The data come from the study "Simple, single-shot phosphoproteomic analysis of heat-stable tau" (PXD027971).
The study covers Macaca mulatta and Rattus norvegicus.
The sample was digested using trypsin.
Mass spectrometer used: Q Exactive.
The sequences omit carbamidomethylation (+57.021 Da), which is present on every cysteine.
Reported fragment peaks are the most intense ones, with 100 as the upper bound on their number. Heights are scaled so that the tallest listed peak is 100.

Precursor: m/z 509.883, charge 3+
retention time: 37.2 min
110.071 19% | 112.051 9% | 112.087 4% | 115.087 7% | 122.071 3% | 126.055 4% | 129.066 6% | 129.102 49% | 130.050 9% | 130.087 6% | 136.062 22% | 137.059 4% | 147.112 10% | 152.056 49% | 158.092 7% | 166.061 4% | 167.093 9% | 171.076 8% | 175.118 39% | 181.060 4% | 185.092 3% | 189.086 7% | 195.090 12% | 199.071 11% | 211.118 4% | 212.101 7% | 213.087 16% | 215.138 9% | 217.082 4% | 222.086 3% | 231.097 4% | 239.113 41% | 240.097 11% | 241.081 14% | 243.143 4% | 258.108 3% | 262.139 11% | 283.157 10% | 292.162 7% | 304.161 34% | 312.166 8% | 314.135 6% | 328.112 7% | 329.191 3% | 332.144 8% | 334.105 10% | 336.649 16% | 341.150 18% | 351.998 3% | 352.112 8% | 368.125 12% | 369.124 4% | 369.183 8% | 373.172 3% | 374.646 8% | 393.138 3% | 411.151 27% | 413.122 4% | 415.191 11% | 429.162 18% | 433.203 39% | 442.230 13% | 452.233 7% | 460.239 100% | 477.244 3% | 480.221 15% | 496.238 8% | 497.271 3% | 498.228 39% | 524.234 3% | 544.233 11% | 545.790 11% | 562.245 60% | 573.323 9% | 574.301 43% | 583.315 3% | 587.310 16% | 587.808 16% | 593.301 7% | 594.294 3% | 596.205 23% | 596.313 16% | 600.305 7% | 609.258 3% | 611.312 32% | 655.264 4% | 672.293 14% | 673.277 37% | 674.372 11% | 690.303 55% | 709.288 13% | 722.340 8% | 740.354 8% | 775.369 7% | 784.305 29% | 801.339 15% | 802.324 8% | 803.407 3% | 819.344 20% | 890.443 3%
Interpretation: GGKS[Phospho]GELEQEEER
Probability correct: 99%
Modifications: phosphorylation on S4; Bonds covered: 8 of 12; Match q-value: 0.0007; Precursor neutral mass: 1526.627 Da; Order not fixed by the main ion series: G1-K3, S4-E6
Fragment matches: 112.087 imm. R-NH3; 158.092 y1-NH3; 175.118 y1; 243.143 b3; 304.161 y2; 312.166 b4-H3PO4; 336.649 y5-H2O++; 369.183 b5-H3PO4; 415.191 y3-H2O; 433.203 y3; 498.228 b6-H3PO4; 544.233 y4-H2O; 562.245 y4; 596.205 b6; 611.312 b7-H3PO4; 672.293 y5-H2O; 673.277 y5-NH3; 690.303 y5; 709.288 b7; 740.354 b8-H3PO4; 801.339 y6-H2O; 802.324 y6-NH3; 819.344 y6